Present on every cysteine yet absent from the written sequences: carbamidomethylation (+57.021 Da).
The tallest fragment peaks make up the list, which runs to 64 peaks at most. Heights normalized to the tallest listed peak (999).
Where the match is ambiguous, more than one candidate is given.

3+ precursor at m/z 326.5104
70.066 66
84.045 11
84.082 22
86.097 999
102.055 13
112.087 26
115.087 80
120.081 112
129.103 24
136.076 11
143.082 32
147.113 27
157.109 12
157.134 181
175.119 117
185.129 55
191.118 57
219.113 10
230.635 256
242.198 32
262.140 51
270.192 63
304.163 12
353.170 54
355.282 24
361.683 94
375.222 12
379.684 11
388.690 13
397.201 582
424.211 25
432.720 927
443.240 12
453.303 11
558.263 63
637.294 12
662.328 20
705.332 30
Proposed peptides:
1. LAAFDRER | 99%
Mass error: +0.3 ppm
Bonds covered: 6 of 7
Protein match: Catalase (katA, P77872)
Species: Helicobacter pylori
Interpreted peaks:
70.066 66 ?
84.045 11 immonium E-H2O
84.082 22 ?
86.097 999 immonium L/I
102.055 13 immonium E
112.087 26 immonium R-NH3
115.087 80 internal-AA-CO
120.081 112 immonium F
129.103 24 ?
136.076 11 ?
143.082 32 internal-AA
147.113 27 ?
157.109 12 y1-H2O
157.134 181 a2
175.119 117 y1
185.129 55 b2
191.118 57 internal-AF-CO
219.113 10 internal-AF
230.635 256 y3(2+)
242.198 32 ?
262.140 51 ?
270.192 63 ?
304.163 12 y2
353.170 54 y5-NH3(2+)
355.282 24 ?
361.683 94 y5(2+)
375.222 12 ?
379.684 11 ?
388.690 13 y6-NH3(2+)
397.201 582 y6(2+)
424.211 25 y7-NH3(2+)
432.720 927 y7(2+)
443.240 12 y3-NH3
453.303 11 ?
558.263 63 y4-NH3
637.294 12 ?
662.328 20 ?
705.332 30 y5-NH3

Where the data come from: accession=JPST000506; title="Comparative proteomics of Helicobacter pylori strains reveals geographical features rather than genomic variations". Conditions of this sample: organism: Helicobacter pylori. Enzyme: trypsin.